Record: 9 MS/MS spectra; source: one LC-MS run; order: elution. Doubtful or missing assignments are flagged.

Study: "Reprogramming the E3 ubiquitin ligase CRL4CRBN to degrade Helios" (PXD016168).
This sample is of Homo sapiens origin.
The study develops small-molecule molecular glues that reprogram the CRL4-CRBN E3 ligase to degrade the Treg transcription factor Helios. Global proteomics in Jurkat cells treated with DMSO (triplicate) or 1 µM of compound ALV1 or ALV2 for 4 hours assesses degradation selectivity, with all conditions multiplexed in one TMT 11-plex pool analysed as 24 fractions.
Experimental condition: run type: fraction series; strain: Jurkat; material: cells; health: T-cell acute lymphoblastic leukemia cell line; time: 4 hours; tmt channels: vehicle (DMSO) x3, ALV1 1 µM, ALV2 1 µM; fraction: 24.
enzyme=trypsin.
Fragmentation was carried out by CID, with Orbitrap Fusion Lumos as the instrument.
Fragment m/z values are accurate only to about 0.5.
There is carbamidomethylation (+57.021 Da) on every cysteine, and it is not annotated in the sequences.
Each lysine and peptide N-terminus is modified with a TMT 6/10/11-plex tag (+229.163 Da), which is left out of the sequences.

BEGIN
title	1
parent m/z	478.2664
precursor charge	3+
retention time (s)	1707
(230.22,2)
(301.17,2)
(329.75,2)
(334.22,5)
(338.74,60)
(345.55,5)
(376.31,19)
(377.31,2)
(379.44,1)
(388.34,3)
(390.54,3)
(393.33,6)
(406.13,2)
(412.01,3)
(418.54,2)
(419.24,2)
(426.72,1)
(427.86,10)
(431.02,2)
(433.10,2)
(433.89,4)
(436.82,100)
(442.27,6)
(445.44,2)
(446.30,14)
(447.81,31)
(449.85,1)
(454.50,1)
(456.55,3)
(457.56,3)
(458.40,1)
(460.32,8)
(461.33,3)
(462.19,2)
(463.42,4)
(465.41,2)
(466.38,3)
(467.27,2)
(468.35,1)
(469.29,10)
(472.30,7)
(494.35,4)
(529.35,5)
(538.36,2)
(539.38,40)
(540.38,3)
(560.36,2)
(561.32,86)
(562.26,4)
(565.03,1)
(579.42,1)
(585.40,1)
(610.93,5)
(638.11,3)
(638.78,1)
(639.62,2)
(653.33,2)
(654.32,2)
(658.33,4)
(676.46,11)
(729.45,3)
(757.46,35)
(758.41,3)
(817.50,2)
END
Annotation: [(338.74, "y3²⁺"), (376.31, "y1"), (377.31, "y1+i"), (388.34, "y4²⁺"), (427.86, "y5-H2O²⁺"), (436.82, "y5²⁺"), (446.30, "b2"), (447.81, "b6²⁺"), (494.35, "y6²⁺"), (529.35, "b7²⁺"), (539.38, "y2"), (540.38, "y2+i"), (561.32, "b3"), (562.26, "b3+i"), (658.33, "b4"), (676.46, "y3"), (757.46, "b5"), (758.41, "b5+i")]
Peptide call: SEDPVHYK
Confidence in the match: 0.99

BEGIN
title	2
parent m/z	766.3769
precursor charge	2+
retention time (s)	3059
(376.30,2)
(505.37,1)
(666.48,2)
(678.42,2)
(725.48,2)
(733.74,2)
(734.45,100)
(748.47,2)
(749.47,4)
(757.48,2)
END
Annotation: [(749.47, "y6-H2O")]
Peptide call: ATFESQM[Oxidation]SVMR
Confidence in the match: 0.30
Also possible: ATFESQMSVM[Oxidation]R (prob. 0.30)
Localization is not certain.

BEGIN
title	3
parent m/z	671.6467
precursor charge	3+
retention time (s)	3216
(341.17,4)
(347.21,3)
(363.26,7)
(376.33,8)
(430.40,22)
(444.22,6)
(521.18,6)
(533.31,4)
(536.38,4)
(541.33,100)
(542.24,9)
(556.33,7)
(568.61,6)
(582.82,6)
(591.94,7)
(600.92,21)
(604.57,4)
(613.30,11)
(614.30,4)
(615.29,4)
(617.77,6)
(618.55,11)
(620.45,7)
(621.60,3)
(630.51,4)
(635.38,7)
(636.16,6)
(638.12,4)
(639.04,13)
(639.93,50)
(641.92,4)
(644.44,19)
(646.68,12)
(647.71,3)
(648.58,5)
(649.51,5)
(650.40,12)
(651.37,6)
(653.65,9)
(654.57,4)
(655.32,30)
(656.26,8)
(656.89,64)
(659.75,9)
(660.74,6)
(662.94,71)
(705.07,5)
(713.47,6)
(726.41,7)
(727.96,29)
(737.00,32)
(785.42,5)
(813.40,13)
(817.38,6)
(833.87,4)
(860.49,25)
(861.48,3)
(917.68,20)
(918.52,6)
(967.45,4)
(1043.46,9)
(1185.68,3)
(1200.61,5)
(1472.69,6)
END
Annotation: [(347.21, "y3"), (430.40, "b2"), (444.22, "y4"), (536.38, "b9²⁺"), (541.33, "y5"), (542.24, "y5+i"), (591.94, "b10-H2O²⁺"), (600.92, "b10²⁺"), (635.38, "b11-H2O²⁺"), (644.44, "b11²⁺"), (713.47, "b5"), (726.41, "y7"), (727.96, "b13-H2O²⁺"), (737.00, "b13²⁺"), (785.42, "b14²⁺"), (813.40, "y8"), (833.87, "b15²⁺"), (860.49, "b6"), (861.48, "b6+i"), (917.68, "b7 or b17²⁺"), (1200.61, "b10"), (1472.69, "b13")]
Peptide call: SLPEGM[Oxidation]GPGESGQPPPAC
Confidence in the match: 0.99

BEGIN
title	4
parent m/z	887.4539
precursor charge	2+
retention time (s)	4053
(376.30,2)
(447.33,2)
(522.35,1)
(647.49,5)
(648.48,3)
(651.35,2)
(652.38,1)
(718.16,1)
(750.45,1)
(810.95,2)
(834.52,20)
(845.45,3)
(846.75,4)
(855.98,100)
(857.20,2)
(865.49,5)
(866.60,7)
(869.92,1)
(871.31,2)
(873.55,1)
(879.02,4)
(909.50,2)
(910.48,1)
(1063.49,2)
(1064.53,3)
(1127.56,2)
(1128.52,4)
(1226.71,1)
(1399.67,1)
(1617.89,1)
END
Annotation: [(376.30, "y1"), (447.33, "y2"), (522.35, "b2"), (647.49, "y4"), (651.35, "b3"), (750.45, "b4"), (865.49, "b5"), (1127.56, "b7")]
Peptide call: YEEVDM[Oxidation]DSLAK
Confidence in the match: 0.90

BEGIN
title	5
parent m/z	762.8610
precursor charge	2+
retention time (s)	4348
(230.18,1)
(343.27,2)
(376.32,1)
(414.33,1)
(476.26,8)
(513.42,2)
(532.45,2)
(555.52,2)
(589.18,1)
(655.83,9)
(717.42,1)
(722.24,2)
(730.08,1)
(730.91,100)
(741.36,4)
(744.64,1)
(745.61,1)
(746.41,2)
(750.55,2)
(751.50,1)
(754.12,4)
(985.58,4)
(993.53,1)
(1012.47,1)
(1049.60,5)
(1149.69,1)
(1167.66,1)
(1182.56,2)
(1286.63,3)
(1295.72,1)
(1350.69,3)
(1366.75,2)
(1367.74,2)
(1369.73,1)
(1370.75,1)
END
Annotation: [(476.26, "y3"), (513.42, "b3"), (754.12, "precursor-H2O²⁺"), (1049.60, "b7"), (1182.56, "y9"), (1350.69, "b9")]
Peptide call: LAVCNM[Oxidation]DWDR
Confidence in the match: 0.99

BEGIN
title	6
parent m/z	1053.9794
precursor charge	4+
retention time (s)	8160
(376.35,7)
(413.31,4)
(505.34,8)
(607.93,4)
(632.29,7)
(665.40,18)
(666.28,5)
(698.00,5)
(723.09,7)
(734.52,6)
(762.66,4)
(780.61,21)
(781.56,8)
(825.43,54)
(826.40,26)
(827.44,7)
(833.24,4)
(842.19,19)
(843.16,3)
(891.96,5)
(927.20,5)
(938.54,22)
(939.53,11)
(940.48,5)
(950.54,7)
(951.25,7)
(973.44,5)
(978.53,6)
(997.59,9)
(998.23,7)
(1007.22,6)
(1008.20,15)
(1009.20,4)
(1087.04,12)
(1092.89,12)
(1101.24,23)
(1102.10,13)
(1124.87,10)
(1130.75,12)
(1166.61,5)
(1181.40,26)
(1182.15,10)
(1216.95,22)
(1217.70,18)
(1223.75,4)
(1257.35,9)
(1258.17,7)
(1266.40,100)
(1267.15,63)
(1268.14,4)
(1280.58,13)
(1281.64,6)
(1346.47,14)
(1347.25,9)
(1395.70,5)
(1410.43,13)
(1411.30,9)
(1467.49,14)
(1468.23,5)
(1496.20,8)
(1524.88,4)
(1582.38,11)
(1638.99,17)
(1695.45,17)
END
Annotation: [(376.35, "y1"), (413.31, "y4²⁺"), (505.34, "y2"), (607.93, "b8²⁺"), (665.40, "y3"), (666.28, "y3+i"), (698.00, "y10²⁺"), (723.09, "b10²⁺"), (780.61, "b11²⁺"), (825.43, "y4"), (826.40, "y4+i"), (842.19, "y12²⁺"), (927.20, "y14²⁺"), (938.54, "y5"), (939.53, "y5+i"), (950.54, "b14²⁺"), (1007.22, "y15²⁺"), (1008.20, "b15²⁺"), (1101.24, "b16²⁺"), (1166.61, "y7"), (1181.40, "b17²⁺"), (1216.95, "b18²⁺"), (1223.75, "y8"), (1257.35, "b19-H2O²⁺"), (1266.40, "b19²⁺"), (1280.58, "y9"), (1281.64, "y9+i"), (1346.47, "b20²⁺"), (1410.43, "b21²⁺"), (1467.49, "b22²⁺")]
Peptide call: IGGDGNNKDDDPNEDWCAVCQNGGDLLCCEK
Confidence in the match: 0.99

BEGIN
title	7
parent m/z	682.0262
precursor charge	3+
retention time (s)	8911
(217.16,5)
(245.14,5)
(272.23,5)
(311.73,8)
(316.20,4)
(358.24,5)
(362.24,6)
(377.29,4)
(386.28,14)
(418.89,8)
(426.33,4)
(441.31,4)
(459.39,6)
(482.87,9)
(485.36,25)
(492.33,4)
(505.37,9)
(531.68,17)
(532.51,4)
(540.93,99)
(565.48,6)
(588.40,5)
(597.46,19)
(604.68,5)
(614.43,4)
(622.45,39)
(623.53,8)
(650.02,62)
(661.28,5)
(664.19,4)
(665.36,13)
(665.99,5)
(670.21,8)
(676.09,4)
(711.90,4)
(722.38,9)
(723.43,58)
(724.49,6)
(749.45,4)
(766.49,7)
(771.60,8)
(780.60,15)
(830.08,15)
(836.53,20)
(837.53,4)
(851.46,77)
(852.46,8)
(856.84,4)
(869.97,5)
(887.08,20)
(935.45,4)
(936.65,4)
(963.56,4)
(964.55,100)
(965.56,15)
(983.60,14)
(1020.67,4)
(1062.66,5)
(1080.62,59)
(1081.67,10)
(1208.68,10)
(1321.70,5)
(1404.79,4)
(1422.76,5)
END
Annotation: [(272.23, "y2"), (311.73, "y5²⁺"), (377.29, "b1"), (386.28, "y3"), (418.89, "y7²⁺"), (482.87, "b6²⁺"), (485.36, "y4"), (492.33, "y8²⁺"), (505.37, "b2"), (531.68, "b7²⁺ or y9-H2O²⁺"), (540.93, "y9²⁺"), (588.40, "y10-H2O²⁺"), (597.46, "y10²⁺"), (622.45, "y5"), (623.53, "y5+i"), (665.36, "b3"), (676.09, "precursor-H2O³⁺"), (711.90, "b10²⁺"), (722.38, "b4"), (723.43, "y6"), (724.49, "y6+i"), (771.60, "b11-H2O²⁺"), (780.60, "b11²⁺"), (830.08, "b12²⁺"), (836.53, "y7"), (837.53, "y7+i"), (851.46, "b5"), (852.46, "b5+i"), (887.08, "b13²⁺"), (935.45, "b14²⁺"), (964.55, "b6"), (965.56, "b6+i"), (983.60, "y8"), (1062.66, "y9-H2O"), (1080.62, "y9"), (1081.67, "y9+i"), (1208.68, "b8"), (1321.70, "b9"), (1404.79, "b10-H2O"), (1422.76, "b10")]
Peptide call: FQCGELPFLTHVNPR
Confidence in the match: 0.99

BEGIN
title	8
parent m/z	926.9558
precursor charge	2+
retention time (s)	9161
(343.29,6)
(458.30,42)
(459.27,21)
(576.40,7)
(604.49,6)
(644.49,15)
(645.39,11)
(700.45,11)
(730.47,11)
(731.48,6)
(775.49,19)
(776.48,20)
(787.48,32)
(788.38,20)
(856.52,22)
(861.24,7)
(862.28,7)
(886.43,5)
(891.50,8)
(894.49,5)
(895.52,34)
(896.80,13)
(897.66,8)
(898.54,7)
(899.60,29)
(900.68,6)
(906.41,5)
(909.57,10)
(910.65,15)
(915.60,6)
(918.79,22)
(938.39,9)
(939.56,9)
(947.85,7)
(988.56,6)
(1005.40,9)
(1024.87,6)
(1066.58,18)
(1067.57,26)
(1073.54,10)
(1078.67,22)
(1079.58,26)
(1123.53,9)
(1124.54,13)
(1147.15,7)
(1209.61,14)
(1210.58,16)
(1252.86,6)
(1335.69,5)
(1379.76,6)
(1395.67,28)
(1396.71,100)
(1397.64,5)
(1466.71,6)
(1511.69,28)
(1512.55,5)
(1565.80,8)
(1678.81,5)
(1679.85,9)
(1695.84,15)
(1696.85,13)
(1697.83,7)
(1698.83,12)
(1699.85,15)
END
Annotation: [(343.29, "b1"), (458.30, "b2 or y9²⁺"), (576.40, "y5"), (644.49, "b3"), (730.47, "y7"), (731.48, "y7+i"), (775.49, "b4"), (787.48, "y8"), (788.38, "y8+i"), (915.60, "y9"), (938.39, "b5"), (1066.58, "b6"), (1078.67, "y10"), (1123.53, "b7"), (1209.61, "y11"), (1395.67, "y12"), (1678.81, "b13")]
Peptide call: LDWMYQGPGGMVNR
Confidence in the match: 0.99

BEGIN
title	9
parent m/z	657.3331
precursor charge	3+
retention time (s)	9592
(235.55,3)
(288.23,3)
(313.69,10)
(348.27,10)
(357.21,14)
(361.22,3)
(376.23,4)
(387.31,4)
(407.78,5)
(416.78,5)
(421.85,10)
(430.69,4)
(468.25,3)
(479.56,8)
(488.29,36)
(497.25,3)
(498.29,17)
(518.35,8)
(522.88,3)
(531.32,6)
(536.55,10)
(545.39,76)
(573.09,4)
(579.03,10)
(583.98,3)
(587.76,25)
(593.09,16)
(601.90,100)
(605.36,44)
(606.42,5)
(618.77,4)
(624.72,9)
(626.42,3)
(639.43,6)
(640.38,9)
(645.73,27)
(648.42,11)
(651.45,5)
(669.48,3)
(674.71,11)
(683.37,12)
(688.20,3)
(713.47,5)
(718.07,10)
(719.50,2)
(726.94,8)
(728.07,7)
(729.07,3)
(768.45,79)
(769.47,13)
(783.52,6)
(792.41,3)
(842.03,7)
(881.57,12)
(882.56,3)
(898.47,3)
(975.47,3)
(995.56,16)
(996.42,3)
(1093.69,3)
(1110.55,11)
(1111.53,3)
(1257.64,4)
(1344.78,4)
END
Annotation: [(288.23, "y2"), (313.69, "b3²⁺"), (348.27, "b4-H2O²⁺"), (357.21, "b4²⁺"), (361.22, "b1"), (387.31, "y3"), (421.85, "b5-H2O²⁺"), (430.69, "b5²⁺"), (488.29, "b6²⁺"), (498.29, "b2 or y8²⁺"), (518.35, "y4"), (545.39, "b7²⁺"), (593.09, "b8-H2O²⁺"), (601.90, "b8²⁺"), (605.36, "y5"), (606.42, "y5+i"), (626.42, "b3"), (683.37, "b9²⁺"), (713.47, "b4"), (718.07, "b10-H2O²⁺"), (726.94, "b10²⁺"), (768.45, "y6"), (769.47, "y6+i"), (783.52, "b11-H2O²⁺"), (792.41, "b11²⁺"), (842.03, "b12²⁺"), (881.57, "y7"), (882.56, "y7+i"), (898.47, "b13²⁺"), (975.47, "b6"), (995.56, "y8"), (996.42, "y8+i"), (1110.55, "y9"), (1111.53, "y9+i"), (1257.64, "y10"), (1344.78, "y11")]
Peptide call: MHQSFDNLYSMVLR
Confidence in the match: 0.99